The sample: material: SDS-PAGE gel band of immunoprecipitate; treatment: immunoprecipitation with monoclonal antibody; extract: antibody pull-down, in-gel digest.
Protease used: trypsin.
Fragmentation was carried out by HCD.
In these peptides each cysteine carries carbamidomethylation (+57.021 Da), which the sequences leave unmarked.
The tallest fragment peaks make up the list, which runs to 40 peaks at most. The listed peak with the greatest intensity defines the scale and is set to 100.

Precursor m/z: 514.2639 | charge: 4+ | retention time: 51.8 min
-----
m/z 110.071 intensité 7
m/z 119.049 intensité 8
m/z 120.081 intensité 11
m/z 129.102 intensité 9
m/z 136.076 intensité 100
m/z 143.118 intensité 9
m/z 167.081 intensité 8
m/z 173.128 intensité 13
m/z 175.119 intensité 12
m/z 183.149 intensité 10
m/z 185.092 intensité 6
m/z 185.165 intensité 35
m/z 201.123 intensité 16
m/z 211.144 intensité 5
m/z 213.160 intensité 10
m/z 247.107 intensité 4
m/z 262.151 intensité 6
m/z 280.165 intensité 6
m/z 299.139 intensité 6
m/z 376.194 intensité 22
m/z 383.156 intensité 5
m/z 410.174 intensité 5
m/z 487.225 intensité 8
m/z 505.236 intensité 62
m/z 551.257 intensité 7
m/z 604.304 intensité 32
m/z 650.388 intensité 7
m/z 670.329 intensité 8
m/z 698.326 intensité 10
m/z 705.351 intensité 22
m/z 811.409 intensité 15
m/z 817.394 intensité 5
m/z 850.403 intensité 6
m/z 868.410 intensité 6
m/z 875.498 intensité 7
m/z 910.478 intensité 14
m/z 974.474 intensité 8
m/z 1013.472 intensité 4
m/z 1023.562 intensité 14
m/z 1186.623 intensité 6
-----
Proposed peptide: LVGEGGHLFLYYTVENSR
Match probability: 0.99
Chemical formula: C94H140N24O28
Share of listed intensity explained: 73%
Cleavages seen: 10 of 17
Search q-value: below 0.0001
Source protein: Ribosomal oxygenase 1 (RIOX1, Q9H6W3)
Neutral mass: 2053.026 Da
Stretches of unproven order: L1-V2, G3-F9
Identified fragments: 175.119 is y1 | 262.151 is y2 | 376.194 is y3 | 505.236 is y4 | 604.304 is y5 | 705.351 is y6 | 868.410 is y7 | 213.160 is b2 | 910.478 is b9 | 1023.562 is b10 | 1186.623 is b11 | 487.225 is y4-H2O | 850.403 is y7-H2O | 1013.472 is y8-H2O | 185.165 is a2 | 173.128 is internal TV-CO | 201.123 is internal TV | 110.071 is imm. H | 120.081 is imm. F | 136.076 is imm. Y